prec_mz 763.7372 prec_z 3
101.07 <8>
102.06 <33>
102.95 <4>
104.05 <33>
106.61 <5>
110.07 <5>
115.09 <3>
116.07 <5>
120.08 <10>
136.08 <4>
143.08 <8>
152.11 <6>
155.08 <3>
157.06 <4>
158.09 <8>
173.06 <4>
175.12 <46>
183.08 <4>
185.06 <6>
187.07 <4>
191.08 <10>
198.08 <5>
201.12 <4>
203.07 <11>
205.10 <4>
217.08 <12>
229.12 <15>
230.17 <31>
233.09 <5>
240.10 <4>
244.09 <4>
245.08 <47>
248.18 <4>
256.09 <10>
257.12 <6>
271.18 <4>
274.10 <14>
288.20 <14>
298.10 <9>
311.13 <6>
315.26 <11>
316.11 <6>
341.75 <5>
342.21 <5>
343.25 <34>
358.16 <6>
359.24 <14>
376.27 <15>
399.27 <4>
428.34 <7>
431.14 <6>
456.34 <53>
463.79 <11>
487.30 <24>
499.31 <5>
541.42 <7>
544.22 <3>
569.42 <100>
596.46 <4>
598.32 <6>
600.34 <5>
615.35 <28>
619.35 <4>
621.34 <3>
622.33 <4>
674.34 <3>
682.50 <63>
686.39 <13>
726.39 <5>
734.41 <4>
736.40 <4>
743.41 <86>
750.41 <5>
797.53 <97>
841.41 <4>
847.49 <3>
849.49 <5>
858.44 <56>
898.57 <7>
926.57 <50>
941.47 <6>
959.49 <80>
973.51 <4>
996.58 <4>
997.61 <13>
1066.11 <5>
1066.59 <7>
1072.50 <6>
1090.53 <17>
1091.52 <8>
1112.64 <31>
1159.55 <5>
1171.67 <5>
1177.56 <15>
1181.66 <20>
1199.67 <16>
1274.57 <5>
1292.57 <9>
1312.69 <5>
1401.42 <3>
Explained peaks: 175.12: y1 +R; 288.20: y2 +L; 359.24: y3 +A; 487.30: y4 +Q; 615.35: y5 +Q; 686.39: y6 +A; 743.41: y7 +G; 858.44: y8 +D; 959.49: y9 +T; 1090.53: y10 +M; 1177.56: y11 +S; 343.25: b1 +(tmt)-I; 456.34: b2 +I; 569.42: b3 +I; 682.50: b4 +L; 797.53: b5 +D; 926.57: b6 +E; 997.61: b7 +A; 1112.64: b8 +D; 1199.67: b9 +S; 158.09: y1-NH3; 271.18: y2-NH3; 726.39: y7-NH3; 841.41: y8-NH3; 941.47: y9-H2O; 1159.55: y11-H2O; 1274.57: y12-H2O; 1181.66: b9-H2O; 1312.69: b10-H2O; 315.26: a1; 428.34: a2; 541.42: a3; 898.57: a6; 1171.67: a9; 173.06: internal DG; 185.06: internal DS-H2O; 187.07: internal AD; 201.12: internal LD-CO; 203.07: internal DS; 205.10: internal MT-CO; 217.08: internal TD; 229.12: internal LD; 233.09: internal MT; 244.09: internal DGA; 245.08: internal DE; 256.09: internal ADS-H2O; 257.12: internal QQ; 274.10: internal ADS; 298.10: internal DEA-H2O; 316.11: internal DEA; 358.16: internal LDE; 431.14: internal DEAD; 101.07: Imm-Q; 102.06: Imm-E; 104.05: Imm-M; 230.17: tag ion
Putative peptide: (tmt)-IIILDEADSMTDGAQQALR (prob. 99%)
Modifications: a TMT 6/10/11-plex tag on the N-terminus
Formula: C94[13C]4H166N25[15N]O34S
Matched intensity: 84%
Bond coverage: 18 of 18
Protein match: Replication factor C subunit 2 (RFC2, P53033)
Observed mass: 2288.190 Da
Residues the ladder does not order: none

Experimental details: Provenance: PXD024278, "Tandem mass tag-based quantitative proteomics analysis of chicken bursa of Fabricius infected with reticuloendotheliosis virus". The sample derives from Gallus gallus. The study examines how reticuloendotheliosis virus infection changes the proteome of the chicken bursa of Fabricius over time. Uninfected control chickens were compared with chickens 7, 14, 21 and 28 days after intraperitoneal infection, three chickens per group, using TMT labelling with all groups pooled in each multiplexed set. Sample conditions: strain: specific-pathogen-free chicken; material: bursa of Fabricius; fraction: 8. Proteins were subjected to digestion with trypsin. Instrument: Q Exactive Plus, HCD.